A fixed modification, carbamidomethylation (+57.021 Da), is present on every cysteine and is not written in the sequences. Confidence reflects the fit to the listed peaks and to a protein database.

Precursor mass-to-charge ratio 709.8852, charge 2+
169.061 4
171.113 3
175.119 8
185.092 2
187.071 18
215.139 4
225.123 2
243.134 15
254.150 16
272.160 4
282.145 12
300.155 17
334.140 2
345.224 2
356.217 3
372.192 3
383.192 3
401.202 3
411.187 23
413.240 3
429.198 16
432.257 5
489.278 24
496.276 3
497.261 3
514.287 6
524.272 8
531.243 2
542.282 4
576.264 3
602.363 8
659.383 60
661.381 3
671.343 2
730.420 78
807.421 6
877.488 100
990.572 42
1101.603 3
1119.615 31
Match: EGIELFAGLGSAVR
Estimated confidence: 0.99
PTMs: none
Monoisotopic mass: 1417.7565 Da
Mass error: -0.5 ppm
Share of listed intensity explained: 92%
Protein match: Outer membrane protein c (oprC, O66812)
Position in protein: 425-438
Precursor neutral mass: 1417.756 Da
Order not shown by the fragments: E1-G2, A12-V13
Ions assigned:
y1 175.119
y3 345.224
y4 432.257
y5 489.278
y6 602.363
y7 659.383
y8 730.420
y9 877.488
y10 990.572
y11 1119.615
b2 187.071
b3 300.155
b4 429.198
b5 542.282
y11-H2O 1101.603
b2-H2O 169.061
b3-H2O 282.145
b4-H2O 411.187
b5-H2O 524.272
b6-H2O 671.343
a3 272.160
a4 401.202
a5 514.287
int GI 171.113
int IE-CO 215.139
int IE-H2O 225.123
int IE 243.134
int IEL 356.217
int GIEL 413.240

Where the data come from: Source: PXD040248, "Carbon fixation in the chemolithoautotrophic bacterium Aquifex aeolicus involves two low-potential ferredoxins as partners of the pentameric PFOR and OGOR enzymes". The sample is from Aquifex aeolicus. Sample details: strain: VF5; material: cells; medium: SME mineral medium with thiosulfate under H2/CO2; time: late exponential phase; extract: total protein extract (5% SDS), S-Trap digestion. The proteins underwent trypsin digestion. Instrument: Q Exactive; fragmentation: HCD.